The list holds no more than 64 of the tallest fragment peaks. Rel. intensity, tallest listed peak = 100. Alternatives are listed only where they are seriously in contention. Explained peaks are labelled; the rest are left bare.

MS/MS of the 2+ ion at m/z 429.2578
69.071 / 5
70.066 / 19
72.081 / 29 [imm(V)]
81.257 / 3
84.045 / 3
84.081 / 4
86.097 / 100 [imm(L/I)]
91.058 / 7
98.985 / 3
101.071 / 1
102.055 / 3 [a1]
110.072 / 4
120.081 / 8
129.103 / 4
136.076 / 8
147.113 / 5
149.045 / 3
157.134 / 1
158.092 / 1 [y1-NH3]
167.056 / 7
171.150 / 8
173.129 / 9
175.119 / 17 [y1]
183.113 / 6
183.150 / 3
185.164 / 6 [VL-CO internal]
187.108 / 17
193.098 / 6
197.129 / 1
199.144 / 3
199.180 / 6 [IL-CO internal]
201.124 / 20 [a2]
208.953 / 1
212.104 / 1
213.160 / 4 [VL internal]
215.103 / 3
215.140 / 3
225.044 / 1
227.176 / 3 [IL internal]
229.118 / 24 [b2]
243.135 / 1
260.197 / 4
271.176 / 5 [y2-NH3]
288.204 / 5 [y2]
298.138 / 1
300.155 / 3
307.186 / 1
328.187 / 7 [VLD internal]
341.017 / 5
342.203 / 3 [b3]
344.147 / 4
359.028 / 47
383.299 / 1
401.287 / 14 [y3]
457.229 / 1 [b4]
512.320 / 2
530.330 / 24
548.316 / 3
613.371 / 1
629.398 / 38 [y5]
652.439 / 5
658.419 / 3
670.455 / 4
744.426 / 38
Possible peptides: {"[Formyl]-TVLDILR": 0.70, "T[Formyl]VLDILR": 0.05}
The fragments leave the site open.
Neutral mass: 856.501 Da

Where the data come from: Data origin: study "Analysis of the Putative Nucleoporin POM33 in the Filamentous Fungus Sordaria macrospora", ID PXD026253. Organism(s): Sordaria macrospora. Mycelium grown 3 d in liquid BMM; anti-TagRFP-T immunoprecipitation on Protein G Dynabeads; SDS-PAGE, lanes cut into 4 pieces, tryptic in-gel digestion, C18 StageTips; nanoLC C18 94 min gradient, Q Exactive HF, top10 HCD DDA; MaxQuant LFQ. Sample details: material: mycelium; medium: biomalt maize medium (BMM), liquid; time: 3 days growth; extract: anti-TagRFP-T pulldown, in-gel tryptic digest. The peptides come from proteins digested with trypsin. MS/MS acquired on Q Exactive HF. Where isotope peaks gave a fragment's charge, it was converted to its singly charged m/z.